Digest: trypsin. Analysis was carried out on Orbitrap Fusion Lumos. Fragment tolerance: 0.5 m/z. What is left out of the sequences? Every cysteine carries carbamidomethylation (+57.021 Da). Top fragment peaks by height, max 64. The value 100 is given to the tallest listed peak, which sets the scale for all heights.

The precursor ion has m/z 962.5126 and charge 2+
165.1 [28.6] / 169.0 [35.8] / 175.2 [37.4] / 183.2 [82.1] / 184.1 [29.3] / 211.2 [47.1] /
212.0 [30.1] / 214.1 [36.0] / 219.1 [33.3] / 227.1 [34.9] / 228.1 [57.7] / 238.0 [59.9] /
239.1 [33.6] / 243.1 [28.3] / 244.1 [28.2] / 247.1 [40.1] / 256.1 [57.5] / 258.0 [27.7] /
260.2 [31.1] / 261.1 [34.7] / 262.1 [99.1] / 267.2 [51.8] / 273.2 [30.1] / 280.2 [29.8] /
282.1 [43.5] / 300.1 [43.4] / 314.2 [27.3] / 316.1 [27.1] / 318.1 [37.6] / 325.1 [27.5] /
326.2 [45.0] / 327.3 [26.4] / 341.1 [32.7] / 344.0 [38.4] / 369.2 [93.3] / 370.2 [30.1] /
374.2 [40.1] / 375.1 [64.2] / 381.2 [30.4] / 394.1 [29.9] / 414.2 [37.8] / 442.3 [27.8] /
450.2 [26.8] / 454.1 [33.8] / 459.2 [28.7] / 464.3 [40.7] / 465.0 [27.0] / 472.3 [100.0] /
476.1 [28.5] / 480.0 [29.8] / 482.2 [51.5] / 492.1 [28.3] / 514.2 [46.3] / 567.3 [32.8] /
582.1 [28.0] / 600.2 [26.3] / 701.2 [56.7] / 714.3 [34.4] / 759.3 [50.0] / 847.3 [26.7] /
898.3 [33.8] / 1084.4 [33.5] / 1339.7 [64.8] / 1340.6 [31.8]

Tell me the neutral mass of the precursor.
The expression (m/z − 1.00728) × 2 evaluates to 1923.011 Da.

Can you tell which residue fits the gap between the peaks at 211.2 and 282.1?
The peaks are 70.9 apart, matching alanine (A) with residue mass 71.0.

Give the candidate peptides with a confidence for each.
LPASILVHENSYQPLDK
Confidence in the match: almost certain

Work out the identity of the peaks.
y4 472.3 | y2 262.1 | b4 369.2 | a2 183.2 | y3 375.1 | b5 482.2 | b2 211.2 | b3 282.1 | b5-18 464.3 | a6 567.3 | b4 13C 370.2 | y5 600.2

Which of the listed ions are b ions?
b2, b3, b4 and b5.

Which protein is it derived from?
Oxygen-insensitive NADPH nitroreductase (nfsA, P17117), residues 170 to 186.

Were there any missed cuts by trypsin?
Count: 0.

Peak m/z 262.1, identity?
Ion y2 is the peak at m/z 262.1: the last 2 residues (DK), charge 1+.